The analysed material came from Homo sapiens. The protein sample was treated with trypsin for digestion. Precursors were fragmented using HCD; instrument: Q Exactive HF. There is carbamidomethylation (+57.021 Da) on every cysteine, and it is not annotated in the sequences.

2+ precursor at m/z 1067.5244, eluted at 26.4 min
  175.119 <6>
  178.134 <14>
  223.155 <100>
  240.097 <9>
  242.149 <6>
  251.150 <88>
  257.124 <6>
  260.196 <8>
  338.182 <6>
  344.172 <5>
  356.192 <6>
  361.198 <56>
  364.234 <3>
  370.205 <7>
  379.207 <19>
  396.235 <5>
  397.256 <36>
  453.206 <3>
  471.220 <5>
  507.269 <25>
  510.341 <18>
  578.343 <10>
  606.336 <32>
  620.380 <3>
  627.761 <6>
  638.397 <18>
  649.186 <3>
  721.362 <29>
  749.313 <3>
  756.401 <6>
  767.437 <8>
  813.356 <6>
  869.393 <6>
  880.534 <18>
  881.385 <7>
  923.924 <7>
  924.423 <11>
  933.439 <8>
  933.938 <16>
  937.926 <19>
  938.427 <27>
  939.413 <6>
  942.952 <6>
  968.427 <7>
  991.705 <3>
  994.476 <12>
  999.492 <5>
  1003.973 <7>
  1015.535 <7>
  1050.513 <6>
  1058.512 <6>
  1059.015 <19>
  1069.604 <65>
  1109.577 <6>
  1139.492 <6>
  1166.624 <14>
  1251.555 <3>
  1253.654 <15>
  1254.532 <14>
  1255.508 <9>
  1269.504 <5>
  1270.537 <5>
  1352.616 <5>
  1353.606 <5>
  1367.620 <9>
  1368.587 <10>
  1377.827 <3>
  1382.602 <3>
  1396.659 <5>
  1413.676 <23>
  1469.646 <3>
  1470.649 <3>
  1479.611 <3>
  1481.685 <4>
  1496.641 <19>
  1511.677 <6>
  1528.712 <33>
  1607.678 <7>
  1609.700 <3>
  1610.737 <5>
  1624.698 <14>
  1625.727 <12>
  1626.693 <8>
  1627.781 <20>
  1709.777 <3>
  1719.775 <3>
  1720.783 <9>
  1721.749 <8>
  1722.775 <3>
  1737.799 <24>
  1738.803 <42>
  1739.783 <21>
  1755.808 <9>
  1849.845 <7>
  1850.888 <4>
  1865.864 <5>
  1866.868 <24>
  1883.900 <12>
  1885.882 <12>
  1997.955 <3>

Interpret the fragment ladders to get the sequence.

Neutral precursor mass: 2133.034 Da, from m/z 1067.5244 at charge 2+.

y series (read from the C-terminus; start 19.018, water plus a proton):
y2 260.196: +241.178 = a gap (could be K + L/I, in either order)
y3 397.256: +137.060 = H
y4 510.341: +113.085 = L/I
y5 638.397: +128.056 = Q
y6 767.437: +129.040 = E
y7 880.534: +113.097 = L/I
y? 1166.624: +286.090 = a gap, not read here
y? 1253.654: +87.030 = S
y? 1413.676: +160.022 = C(+57.02)
y? 1528.712: +115.036 = D
y? 1627.781: +99.069 = V
y? 1883.900: +256.119 = possibly Q + Q
Beyond the last y ion, up to the whole peptide (MH+): 250.14 = a gap (could be H + L/I, in either order)

b series, reading in from the N-terminus, initial value a proton (1.007):
b2 251.150: +250.143 = a gap (could be H + L/I, in either order)
b3 379.207: +128.057 = Q
b4 507.269: +128.062 = Q
b5 606.336: +99.067 = V
b6 721.362: +115.026 = D
b7 881.385: +160.023 = C(+57.02)
b8 968.427: +87.042 = S
b10 1139.492: +171.065 = a gap (could be G + N, in either order)
b11 1254.532: +115.040 = D
b12 1367.620: +113.088 = L/I
b? 1737.799: +370.179 = a gap, not read here
The last b ion falls 378.23 short of MH+ minus water, which corresponds to a gap, not read here

These steps get as far as [gap 250.143]QQVDCS[gap 171.065]DLEQLH[gap 241.178], leaving the gaps open. Any L could be I.

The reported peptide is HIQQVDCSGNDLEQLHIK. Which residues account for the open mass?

250.143 = HI (calculated 250.143)
171.065 = GN (calculated 171.064)
241.178 = IK (calculated 241.179)
Whole peptide: calculated 2133.027 Da, measured 2133.034.

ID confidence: 99%
Matched peaks: {"y2": 260.196, "y3": 397.256, "y4": 510.341, "y5": 638.397, "y6": 767.437, "y7": 880.534, "y9": 1109.577, "y10": 1166.624, "y11": 1253.654, "y12": 1413.676, "y13": 1528.712, "y14": 1627.781, "y15": 1755.808, "y16": 1883.900, "b2": 251.150, "b3": 379.207, "b4": 507.269, "b5": 606.336, "b6": 721.362, "b7": 881.385, "b8": 968.427, "b10": 1139.492, "b11": 1254.532, "b11 2+": 627.761, "b12": 1367.620, "b13": 1496.641, "b14": 1624.698, "b15": 1737.799, "b15 2+": 869.393, "b16 2+": 937.926, "b17 2+": 994.476, "y12-NH3": 1396.659, "y13-NH3": 1511.677, "y14-NH3": 1610.737, "y15-NH3": 1738.803, "y16-H2O": 1865.864, "y16-NH3": 1866.868, "y16-H2O 2+": 933.439, "y16-NH3 2+": 933.938, "b3-H2O": 361.198, "b13-NH3": 1479.611, "b14-NH3": 1607.678, "b15-H2O": 1719.775, "b15-NH3": 1720.783, "a2": 223.155, "a5": 578.343, "precursor-H2O 2+": 1058.512, "precursor-NH3 2+": 1059.015, "internal IQ": 242.149, "internal QQ": 257.124, "internal QQV": 356.192, "internal LHI": 364.234, "internal IQQ": 370.205, "internal QQVD": 471.220, "b16 2+ 13C": 938.427}